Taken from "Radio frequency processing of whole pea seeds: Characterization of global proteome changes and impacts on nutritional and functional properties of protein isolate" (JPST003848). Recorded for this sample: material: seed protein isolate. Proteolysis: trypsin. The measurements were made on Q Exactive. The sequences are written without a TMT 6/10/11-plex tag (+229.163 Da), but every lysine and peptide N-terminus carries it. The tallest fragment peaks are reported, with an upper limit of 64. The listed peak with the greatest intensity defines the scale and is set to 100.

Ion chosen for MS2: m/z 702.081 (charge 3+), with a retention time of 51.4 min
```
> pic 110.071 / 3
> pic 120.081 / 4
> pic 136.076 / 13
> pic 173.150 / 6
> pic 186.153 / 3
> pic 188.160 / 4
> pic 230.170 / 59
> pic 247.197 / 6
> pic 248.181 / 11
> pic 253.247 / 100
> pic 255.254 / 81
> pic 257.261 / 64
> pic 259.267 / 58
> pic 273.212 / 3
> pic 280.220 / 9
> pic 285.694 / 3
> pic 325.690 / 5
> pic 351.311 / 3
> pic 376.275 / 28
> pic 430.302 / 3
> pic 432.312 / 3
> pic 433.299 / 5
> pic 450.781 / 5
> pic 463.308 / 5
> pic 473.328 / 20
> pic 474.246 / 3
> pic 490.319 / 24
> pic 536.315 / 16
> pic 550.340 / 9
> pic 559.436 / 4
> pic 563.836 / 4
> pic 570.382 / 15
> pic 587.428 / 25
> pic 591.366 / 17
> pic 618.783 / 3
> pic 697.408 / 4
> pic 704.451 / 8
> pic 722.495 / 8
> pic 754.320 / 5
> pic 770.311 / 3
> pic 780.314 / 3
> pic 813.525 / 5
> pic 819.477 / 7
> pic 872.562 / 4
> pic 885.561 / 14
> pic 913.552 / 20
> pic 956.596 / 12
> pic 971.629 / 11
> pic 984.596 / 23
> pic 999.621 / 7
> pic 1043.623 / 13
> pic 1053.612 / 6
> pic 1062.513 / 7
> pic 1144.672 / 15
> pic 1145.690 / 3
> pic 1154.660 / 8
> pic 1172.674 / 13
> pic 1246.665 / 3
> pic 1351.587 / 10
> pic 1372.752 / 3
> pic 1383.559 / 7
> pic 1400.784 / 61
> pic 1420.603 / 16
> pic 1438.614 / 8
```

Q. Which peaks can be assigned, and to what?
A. y1 +K at 376.275; y2 +G at 433.299; y3 +G at 490.319; y4 +T at 591.366; y5 +L at 704.451; y6 +D at 819.477; b1 +K at 587.428; b3 +YY at 913.552; b4 +A at 984.596; b5²⁺ +S at 536.315; b6 +T at 1172.674; b8 +ID at 1400.784; b5-H2O at 1053.612; b6-H2O at 1154.660; a1 at 559.436; a2 at 722.495; a3 at 885.561; a4 at 956.596; a6 at 1144.672; Imm-Y at 136.076; whole tag at 230.170

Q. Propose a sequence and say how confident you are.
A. KYYASTIDLTGGK 99%

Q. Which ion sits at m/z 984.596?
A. The ion observed at m/z 984.596 is b4. It represents the first 4 residues (KYYA), charge 1+.

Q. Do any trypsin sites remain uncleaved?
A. Yes: after K1 (1 in all).

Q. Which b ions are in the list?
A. b1, b3, b4, b5, b6 and b8.